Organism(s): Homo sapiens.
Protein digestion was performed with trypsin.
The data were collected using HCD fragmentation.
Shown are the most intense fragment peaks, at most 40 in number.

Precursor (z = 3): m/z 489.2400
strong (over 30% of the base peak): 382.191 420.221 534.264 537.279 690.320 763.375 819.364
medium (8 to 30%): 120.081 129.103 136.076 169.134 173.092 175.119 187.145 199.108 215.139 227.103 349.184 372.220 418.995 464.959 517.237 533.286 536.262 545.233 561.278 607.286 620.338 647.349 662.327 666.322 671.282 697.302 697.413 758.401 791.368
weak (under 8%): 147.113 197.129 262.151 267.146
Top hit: FRDAAEELNASSR
Reliability: 0.99
Alternative assignments: none found
Theoretical neutral mass: 1464.6957 Da
Precursor mass error: +1.7 ppm
Protein match: G-protein coupled receptor-associated sorting protein 2 (GPRASP2, Q96D09)
Location: 475-487
Measured neutral mass: 1464.698 Da
Residues the ladder does not order: F1-A5
Peak labels: y1 (175.12), y2 (262.15), y3 (349.18), y4 (420.22), y5 (534.26), y6 (647.35), b5 (561.28), b6 (690.32), b7 (819.36), y5-17 (517.24), a5 (533.29), a6 (662.33), a7 (791.37), imm(F) (120.08)